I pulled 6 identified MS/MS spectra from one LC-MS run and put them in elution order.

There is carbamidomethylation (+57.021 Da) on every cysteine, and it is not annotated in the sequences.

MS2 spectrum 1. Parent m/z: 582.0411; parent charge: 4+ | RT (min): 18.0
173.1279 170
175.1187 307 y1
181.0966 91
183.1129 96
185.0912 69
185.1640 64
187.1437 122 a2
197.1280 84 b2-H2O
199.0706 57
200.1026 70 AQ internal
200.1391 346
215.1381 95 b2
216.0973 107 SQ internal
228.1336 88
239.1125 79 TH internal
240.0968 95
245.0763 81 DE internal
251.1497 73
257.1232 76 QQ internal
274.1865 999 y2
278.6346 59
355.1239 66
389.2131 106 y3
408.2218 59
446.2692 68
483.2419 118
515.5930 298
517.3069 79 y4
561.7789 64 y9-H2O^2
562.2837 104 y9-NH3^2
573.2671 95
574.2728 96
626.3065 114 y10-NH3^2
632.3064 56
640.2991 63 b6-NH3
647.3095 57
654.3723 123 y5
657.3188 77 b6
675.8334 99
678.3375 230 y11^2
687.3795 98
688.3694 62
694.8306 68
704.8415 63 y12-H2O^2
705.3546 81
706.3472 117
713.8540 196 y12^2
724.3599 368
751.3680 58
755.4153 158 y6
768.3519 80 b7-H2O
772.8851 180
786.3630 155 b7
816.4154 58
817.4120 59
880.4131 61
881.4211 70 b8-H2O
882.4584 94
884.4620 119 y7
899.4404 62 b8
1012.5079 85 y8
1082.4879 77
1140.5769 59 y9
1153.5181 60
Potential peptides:
#1 LTAQQDELASQQQETHKDVR (confidence 99%)
Modifications: none
Source protein: Uncharacterized protein (PTTT1_LOCUS15921, A0A8J9S3Y7)
Location: 163-182
Organism: Phaeodactylum tricornutum

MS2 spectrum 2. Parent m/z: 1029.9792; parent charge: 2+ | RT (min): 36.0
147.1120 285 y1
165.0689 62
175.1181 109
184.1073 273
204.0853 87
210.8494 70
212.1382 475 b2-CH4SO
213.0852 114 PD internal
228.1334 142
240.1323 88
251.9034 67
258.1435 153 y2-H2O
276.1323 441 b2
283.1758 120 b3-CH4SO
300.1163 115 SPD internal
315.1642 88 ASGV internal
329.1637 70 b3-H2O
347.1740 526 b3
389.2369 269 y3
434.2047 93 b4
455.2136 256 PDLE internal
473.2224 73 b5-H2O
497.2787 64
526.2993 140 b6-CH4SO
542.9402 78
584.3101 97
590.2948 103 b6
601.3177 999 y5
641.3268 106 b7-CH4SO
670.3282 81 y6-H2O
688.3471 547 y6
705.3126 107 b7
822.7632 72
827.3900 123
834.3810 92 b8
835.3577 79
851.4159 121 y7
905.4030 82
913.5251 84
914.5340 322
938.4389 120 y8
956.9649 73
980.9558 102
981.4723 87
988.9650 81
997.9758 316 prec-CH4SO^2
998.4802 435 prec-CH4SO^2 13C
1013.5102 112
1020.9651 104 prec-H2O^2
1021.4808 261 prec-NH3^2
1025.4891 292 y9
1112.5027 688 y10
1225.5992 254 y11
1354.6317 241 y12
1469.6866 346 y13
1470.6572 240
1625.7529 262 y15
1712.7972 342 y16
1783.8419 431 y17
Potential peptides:
#1 M[+15.9949]KASGVDELSSSYSPDLEK (confidence 99%)
Modifications: oxidation on M1
Source protein: NAD(P)-binding domain-containing protein (PTTT1_LOCUS31397, A0A8J9SAC1)
Location: 301-319
Organism: Phaeodactylum tricornutum

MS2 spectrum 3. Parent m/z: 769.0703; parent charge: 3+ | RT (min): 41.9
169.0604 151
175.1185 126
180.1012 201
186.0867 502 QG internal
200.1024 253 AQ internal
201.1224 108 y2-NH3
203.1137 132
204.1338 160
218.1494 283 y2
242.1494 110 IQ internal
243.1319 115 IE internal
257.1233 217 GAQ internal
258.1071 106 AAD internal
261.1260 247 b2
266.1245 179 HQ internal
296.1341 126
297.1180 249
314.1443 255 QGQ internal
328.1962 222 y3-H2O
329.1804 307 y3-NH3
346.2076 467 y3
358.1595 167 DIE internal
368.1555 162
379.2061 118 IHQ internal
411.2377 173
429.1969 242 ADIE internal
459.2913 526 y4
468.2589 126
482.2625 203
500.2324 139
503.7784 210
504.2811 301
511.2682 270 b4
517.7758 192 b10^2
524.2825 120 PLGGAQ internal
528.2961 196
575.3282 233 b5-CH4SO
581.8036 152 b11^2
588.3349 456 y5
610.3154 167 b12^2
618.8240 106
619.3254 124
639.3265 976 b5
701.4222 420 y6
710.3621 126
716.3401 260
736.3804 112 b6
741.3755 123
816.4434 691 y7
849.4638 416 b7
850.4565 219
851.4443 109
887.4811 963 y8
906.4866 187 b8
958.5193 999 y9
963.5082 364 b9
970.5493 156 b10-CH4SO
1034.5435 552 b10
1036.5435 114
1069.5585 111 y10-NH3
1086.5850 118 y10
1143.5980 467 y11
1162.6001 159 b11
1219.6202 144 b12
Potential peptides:
#1 IM[+15.9949]IHQPLGGAQGQAADIEIQAK (confidence 99%)
Modifications: oxidation on M2
Source protein: ATP-dependent Clp protease proteolytic subunit (PTTT1_LOCUS34714, A0A8J9X4G3)
Location: 53-74
Organism: Phaeodactylum tricornutum

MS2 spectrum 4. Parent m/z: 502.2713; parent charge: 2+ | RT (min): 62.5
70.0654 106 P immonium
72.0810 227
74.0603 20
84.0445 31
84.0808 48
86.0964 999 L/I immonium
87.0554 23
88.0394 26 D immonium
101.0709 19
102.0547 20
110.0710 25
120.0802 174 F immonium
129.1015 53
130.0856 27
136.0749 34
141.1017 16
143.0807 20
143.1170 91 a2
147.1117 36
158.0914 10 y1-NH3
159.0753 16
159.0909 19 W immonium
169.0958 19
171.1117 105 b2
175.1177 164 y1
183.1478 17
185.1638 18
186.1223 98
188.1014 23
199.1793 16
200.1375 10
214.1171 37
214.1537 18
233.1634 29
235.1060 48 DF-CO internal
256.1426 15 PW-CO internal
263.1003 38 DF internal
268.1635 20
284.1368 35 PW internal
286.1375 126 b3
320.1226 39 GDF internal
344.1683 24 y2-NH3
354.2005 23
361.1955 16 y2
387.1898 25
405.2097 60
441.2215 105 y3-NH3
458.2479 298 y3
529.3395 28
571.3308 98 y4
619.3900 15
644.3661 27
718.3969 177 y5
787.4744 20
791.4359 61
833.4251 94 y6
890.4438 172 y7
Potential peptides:
#1 LGDFLPWR (confidence 99%)
Modifications: none
Source protein: NAD(P)-binding domain-containing protein (PHATRDRAFT_42483, B7FRG1)
Location: 160-167
Organism: Phaeodactylum tricornutum

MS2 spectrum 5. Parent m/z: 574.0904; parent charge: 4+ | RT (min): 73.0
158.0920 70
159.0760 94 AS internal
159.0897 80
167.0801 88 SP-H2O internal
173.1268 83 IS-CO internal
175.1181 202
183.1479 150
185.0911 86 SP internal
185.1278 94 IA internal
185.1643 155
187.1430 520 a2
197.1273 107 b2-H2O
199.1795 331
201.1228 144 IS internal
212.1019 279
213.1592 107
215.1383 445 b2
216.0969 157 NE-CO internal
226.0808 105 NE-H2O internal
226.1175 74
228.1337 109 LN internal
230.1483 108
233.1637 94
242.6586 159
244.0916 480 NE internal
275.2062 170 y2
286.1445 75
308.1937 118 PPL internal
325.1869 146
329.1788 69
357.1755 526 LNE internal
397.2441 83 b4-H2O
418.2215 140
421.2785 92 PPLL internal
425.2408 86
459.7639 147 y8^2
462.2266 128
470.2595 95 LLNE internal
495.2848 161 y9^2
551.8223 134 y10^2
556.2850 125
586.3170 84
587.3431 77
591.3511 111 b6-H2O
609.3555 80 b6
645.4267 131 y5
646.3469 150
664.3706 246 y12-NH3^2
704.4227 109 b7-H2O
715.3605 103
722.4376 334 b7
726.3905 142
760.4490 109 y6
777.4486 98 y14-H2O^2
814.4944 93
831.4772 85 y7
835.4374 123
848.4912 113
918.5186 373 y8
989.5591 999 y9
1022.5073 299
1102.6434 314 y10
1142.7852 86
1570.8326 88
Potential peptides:
#1 LTISPPLLNELIASADKLEKK (confidence 99%)
Modifications: none
Source protein: Transaldolase (PTTT1_LOCUS7228, A0A8J9X1Q8)
Location: 168-188
Organism: Phaeodactylum tricornutum

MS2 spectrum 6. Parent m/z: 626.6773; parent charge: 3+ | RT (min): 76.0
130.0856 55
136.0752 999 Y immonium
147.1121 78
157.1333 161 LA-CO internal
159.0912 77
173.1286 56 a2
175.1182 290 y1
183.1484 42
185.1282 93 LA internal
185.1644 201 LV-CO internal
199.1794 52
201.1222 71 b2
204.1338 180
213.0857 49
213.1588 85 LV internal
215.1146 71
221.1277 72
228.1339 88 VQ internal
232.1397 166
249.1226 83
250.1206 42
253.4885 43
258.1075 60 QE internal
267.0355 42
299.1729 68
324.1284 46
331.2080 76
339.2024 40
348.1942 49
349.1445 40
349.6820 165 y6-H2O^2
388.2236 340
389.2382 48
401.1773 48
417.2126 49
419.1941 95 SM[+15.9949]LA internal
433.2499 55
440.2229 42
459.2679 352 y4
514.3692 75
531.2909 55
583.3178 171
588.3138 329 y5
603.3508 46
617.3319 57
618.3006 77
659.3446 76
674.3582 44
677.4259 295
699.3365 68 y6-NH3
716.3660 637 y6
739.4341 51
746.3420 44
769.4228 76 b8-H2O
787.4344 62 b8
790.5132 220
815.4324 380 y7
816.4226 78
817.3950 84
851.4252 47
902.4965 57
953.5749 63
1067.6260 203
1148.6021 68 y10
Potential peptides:
#1 ISM[+15.9949]LAVVGYLVQENGIR (confidence 98%)
Modifications: oxidation on M3

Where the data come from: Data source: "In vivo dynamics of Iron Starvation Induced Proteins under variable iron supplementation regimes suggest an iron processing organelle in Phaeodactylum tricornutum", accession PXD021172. The sample was prepared from Phaeodactylum tricornutum. Sample details: material: cells. Proteolytic enzyme: trypsin. MS used: Q Exactive Plus.